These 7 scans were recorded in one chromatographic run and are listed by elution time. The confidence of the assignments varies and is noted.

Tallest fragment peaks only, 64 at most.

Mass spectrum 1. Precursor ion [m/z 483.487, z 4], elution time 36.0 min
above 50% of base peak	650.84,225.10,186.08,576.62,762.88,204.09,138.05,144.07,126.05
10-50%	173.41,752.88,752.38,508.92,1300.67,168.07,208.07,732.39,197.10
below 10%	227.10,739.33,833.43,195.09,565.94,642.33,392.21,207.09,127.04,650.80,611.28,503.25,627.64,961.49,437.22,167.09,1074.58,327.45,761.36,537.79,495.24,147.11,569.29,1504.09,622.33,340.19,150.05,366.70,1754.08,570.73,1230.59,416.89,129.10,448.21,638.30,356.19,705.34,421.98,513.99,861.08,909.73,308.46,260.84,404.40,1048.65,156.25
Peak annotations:
* 147.11 = y1 +K
* 392.21 = y4 +STG
* 732.39 = y7 +PKD
* 366.70 = y7²⁺
* 833.43 = y8 +T
* 961.49 = y9 +Q
* 1074.58 = y10 +L
* 537.79 = y10²⁺
* 1300.67 = y12 +PE
* 650.84 = y12²⁺
* 225.10 = b2 +SH
* 129.10 = y1-H2O
* 207.09 = b2-H2O
* 197.10 = a2
* 138.05 = HexNAc fragment oxonium
* 144.07 = HexNAc fragment oxonium
* 168.07 = HexNAc-2H2O oxonium
* 186.08 = HexNAc-H2O oxonium
* 204.09 = HexNAc oxonium
* 508.92 = Y0³⁺
* 576.62 = Y1³⁺
* 762.88 = Y0²⁺
* 227.10 = internal PE
* 340.19 = internal PEL
* 569.29 = internal PELQT
Top hit: SHPELQTPKDSTGK + O-linked sugar of composition HexNAc2 (+406.159 Da) (site open)
Probability: 0.90

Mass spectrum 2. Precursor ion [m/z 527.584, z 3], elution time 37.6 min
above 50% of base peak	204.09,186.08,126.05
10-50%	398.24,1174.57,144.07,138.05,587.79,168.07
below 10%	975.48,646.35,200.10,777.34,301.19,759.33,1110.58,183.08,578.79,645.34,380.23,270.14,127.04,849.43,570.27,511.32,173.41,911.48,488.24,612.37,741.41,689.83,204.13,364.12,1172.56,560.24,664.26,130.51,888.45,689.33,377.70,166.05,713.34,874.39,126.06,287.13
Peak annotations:
* 204.13 = y2 +GK
* 301.19 = y3 +P
* 398.24 = y4 +P
* 511.32 = y5 +L
* 612.37 = y6 +T
* 741.41 = y7 +E
* 888.45 = y8 +M[+15.9949]
* 975.48 = y9 +S
* 488.24 = y9²⁺
* 200.10 = b2 +AQ
* 287.13 = b3 +S
* 664.26 = b6 +M[+15.9949]ET
* 777.34 = b7 +L
* 874.39 = b8 +P
* 380.23 = y4-H2O
* 911.48 = y9-CH4SO
* 183.08 = b2-NH3
* 713.34 = b7-CH4SO
* 759.33 = b7-H2O
* 138.05 = HexNAc fragment oxonium
* 144.07 = HexNAc fragment oxonium
* 168.07 = HexNAc-2H2O oxonium
* 186.08 = HexNAc-H2O oxonium
* 204.09 = HexNAc oxonium
* 587.79 = Y0²⁺
* 689.33 = Y1²⁺
* 1174.57 = Y0
* 364.12 = internal SM[+15.9949]E
* 689.83 = Y1²⁺ M+1
Top hit: AQSM[+15.9949]ETLPPGK, carrying O-linked sugar of composition HexNAc2 (+406.159 Da) at an undetermined site
Probability: 0.90

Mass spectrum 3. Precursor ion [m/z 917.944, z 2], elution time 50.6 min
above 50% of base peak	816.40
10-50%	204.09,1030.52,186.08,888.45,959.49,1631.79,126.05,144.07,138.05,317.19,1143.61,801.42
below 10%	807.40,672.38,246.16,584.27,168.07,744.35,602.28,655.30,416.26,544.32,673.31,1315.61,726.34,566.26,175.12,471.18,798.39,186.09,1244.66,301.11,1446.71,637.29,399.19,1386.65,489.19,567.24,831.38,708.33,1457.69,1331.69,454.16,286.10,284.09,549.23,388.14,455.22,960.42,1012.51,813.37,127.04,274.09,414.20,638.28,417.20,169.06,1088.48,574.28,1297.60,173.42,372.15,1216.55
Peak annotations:
* 175.12 = y1 +R
* 246.16 = y2 +A
* 317.19 = y3 +A
* 416.26 = y4 +V
* 544.32 = y5 +Q
* 672.38 = y6 +Q
* 801.42 = y7 +E
* 888.45 = y8 +S
* 959.49 = y9 +A
* 1030.52 = y10 +A
* 1143.61 = y11 +I
* 1244.66 = y12 +T
* 1331.69 = y13 +S
* 1446.71 = y14 +D
* 186.09 = b2 +GQ
* 301.11 = b3 +D
* 388.14 = b4 +S
* 489.19 = b5 +T
* 602.28 = b6 +I
* 673.31 = b7 +A
* 744.35 = b8 +A
* 831.38 = b9 +S
* 960.42 = b10 +E
* 1088.48 = b11 +Q
* 1216.55 = b12 +Q
* 1315.61 = b13 +V
* 1386.65 = b14 +A
* 1457.69 = b15 +A
* 1012.51 = y10-H2O
* 169.06 = b2-NH3
* 284.09 = b3-NH3
* 471.18 = b5-H2O
* 584.27 = b6-H2O
* 655.30 = b7-H2O
* 726.34 = b8-H2O
* 813.37 = b9-H2O
* 1297.60 = b13-H2O
* 574.28 = a6
* 138.05 = HexNAc fragment oxonium
* 144.07 = HexNAc fragment oxonium
* 168.07 = HexNAc-2H2O oxonium
* 186.08 = HexNAc-H2O oxonium
* 204.09 = HexNAc oxonium
* 816.40 = Y0²⁺
* 1631.79 = Y0
* 417.20 = internal DSTI
Top hit: GQDSTIAASEQQVAAR with O-linked sugar of composition HexNAc1 (+203.079 Da); the site is not settled
Probability: 0.90

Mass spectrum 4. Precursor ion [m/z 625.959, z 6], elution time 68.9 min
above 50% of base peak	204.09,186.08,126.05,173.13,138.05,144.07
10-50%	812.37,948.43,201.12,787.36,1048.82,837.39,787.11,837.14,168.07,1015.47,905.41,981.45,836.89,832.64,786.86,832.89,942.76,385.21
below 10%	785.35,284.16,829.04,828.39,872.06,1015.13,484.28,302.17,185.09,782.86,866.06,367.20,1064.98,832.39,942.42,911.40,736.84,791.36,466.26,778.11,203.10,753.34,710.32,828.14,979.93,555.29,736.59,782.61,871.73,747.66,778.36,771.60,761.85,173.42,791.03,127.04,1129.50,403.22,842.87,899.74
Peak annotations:
* 555.29 = y5
* 812.37 = y7 +PC[+57.0215]
* 785.35 = y13²⁺
* 842.87 = y14²⁺ +D
* 911.40 = y15²⁺ +H
* 979.93 = y16²⁺ +H
* 1064.98 = y18²⁺ +GL
* 710.32 = y18³⁺
* 1129.50 = y19²⁺ +E
* 753.34 = y19³⁺
* 791.03 = y20³⁺ +L
* 829.04 = y21³⁺ +N
* 871.73 = y22³⁺ +Q
* 905.41 = y23³⁺ +T
* 948.43 = y24³⁺ +E
* 981.45 = y25³⁺ +V
* 1015.13 = y26³⁺ +T
* 1048.82 = y27³⁺ +T
* 201.12 = b2 +TV
* 302.17 = b3 +T
* 403.22 = b4 +T
* 284.16 = b3-H2O
* 385.21 = b4-H2O
* 484.28 = b5-H2O
* 173.13 = a2
* 138.05 = HexNAc fragment oxonium
* 144.07 = HexNAc fragment oxonium
* 168.07 = HexNAc-2H2O oxonium
* 186.08 = HexNAc-H2O oxonium
* 204.09 = HexNAc oxonium
* 836.89 = Y0⁴⁺
* 185.09 = internal TT-H2O
* 203.10 = internal TT
* 791.36 = y20³⁺ M+1
* 837.14 = Y0⁴⁺ M+1
* 837.39 = Y0⁴⁺ M+2
* 872.06 = y22³⁺ M+1
* 1015.47 = y26³⁺ M+1
Top hit: TVTTVETQNLEGLHHDGQFC[+57.0215]HKPC[+57.0215]PPGER plus O-linked sugar of composition HexNAc2 (+406.159 Da), site not determined
Probability: 0.90

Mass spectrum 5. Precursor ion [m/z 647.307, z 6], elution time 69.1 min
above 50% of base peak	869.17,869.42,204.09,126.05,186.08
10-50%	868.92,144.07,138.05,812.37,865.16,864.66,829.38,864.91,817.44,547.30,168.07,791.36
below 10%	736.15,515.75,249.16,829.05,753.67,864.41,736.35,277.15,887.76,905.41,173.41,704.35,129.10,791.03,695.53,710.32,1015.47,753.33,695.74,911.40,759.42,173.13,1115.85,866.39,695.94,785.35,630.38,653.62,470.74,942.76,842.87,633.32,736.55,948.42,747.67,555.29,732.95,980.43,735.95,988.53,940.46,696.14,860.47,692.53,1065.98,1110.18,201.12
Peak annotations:
* 555.29 = y5
* 812.37 = y7 +PC[+57.0215]
* 940.46 = y8 +K
* 470.74 = y8²⁺
* 785.35 = y13²⁺
* 842.87 = y14²⁺ +D
* 911.40 = y15²⁺ +H
* 653.62 = y16³⁺ +H
* 710.32 = y18³⁺ +GL
* 753.33 = y19³⁺ +E
* 791.03 = y20³⁺ +L
* 829.05 = y21³⁺ +N
* 905.41 = y23³⁺ +TQ
* 948.42 = y24³⁺ +E
* 630.38 = b6
* 759.42 = b7 +E
* 860.47 = b8 +T
* 988.53 = b9 +Q
* 887.76 = b23³⁺
* 138.05 = HexNAc fragment oxonium
* 144.07 = HexNAc fragment oxonium
* 168.07 = HexNAc-2H2O oxonium
* 186.08 = HexNAc-H2O oxonium
* 204.09 = HexNAc oxonium
* 735.95 = Y1⁵⁺
* 868.92 = Y0⁴⁺
* 173.13 = internal TV-CO
* 201.12 = internal TV
* 736.15 = Y1⁵⁺ M+1
* 736.35 = Y1⁵⁺ M+2
* 736.55 = Y1⁵⁺ M+3
* 753.67 = y19³⁺ M+1
* 791.36 = y20³⁺ M+1
* 829.38 = y21³⁺ M+1
* 869.17 = Y0⁴⁺ M+1
* 869.42 = Y0⁴⁺ M+2
Top hit: KTVTTVETQNLEGLHHDGQFC[+57.0215]HKPC[+57.0215]PPGER with O-linked sugar of composition HexNAc2 (+406.159 Da); the site is not settled
Probability: 0.90

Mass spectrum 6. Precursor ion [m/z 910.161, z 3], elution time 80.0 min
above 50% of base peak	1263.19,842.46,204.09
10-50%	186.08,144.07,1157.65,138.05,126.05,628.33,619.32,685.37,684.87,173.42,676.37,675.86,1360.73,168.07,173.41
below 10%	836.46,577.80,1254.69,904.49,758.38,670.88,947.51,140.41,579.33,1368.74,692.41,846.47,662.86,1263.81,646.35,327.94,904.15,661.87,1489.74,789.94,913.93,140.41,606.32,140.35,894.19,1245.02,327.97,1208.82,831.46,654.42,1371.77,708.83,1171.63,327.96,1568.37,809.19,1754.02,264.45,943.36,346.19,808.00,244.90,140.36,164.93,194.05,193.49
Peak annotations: none
Top hit: no confident match

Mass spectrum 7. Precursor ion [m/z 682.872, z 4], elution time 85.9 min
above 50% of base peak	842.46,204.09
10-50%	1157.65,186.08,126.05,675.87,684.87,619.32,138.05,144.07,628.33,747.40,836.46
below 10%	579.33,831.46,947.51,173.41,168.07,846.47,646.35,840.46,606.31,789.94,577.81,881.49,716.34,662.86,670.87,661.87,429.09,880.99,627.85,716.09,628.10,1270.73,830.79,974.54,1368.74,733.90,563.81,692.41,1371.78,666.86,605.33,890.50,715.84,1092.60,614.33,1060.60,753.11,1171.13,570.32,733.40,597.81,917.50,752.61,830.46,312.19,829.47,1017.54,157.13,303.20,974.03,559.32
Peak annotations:
* 303.20 = y3 +GVK
* 559.32 = y5 +QQ
* 646.35 = y6 +S
* 747.40 = y7 +T
* 846.47 = y8 +V
* 947.51 = y9 +T
* 1060.60 = y10 +L
* 1157.65 = y11 +P
* 1270.73 = y12 +L
* 1371.78 = y13 +T
* 917.50 = y17²⁺
* 974.03 = y18²⁺ +I
* 1171.13 = y22²⁺
* 579.33 = b6
* 692.41 = b7 +I
* 829.47 = b8 +H
* 1017.54 = b10 +ST
* 577.81 = b11²⁺ +H
* 628.33 = b12²⁺ +T
* 1368.74 = b13 +L
* 684.87 = b13²⁺
* 733.40 = b14²⁺ +P
* 789.94 = b15²⁺ +L
* 840.46 = b16²⁺ +T
* 570.32 = y11-H2O²⁺
* 619.32 = b12-H2O²⁺
* 675.87 = b13-H2O²⁺
* 831.46 = b16-H2O²⁺
* 880.99 = b17-H2O²⁺
* 157.13 = a2
* 138.05 = HexNAc fragment oxonium
* 144.07 = HexNAc fragment oxonium
* 168.07 = HexNAc-2H2O oxonium
* 186.08 = HexNAc-H2O oxonium
* 204.09 = HexNAc oxonium
* 842.46 = Y0³⁺
* 312.19 = internal TLP
* 733.90 = b14²⁺ M+1
* 881.49 = b17-H2O²⁺ M+1
* 974.54 = y18²⁺ M+1
Top hit: ALGTHVIHSTHTLPLTVTSQQGVK plus O-linked sugar of composition HexNAc1 (+203.079 Da), site not determined
Probability: 0.90

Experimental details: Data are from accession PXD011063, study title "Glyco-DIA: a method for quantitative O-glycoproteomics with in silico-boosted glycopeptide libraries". The sample analysed here came from Homo sapiens. The sample: material: cells; extract: tryptic digest, VVA lectin enrichment (Tn glycopeptides). The proteins underwent trypsin digestion. Fragmentation: HCD; instrument: Orbitrap Fusion.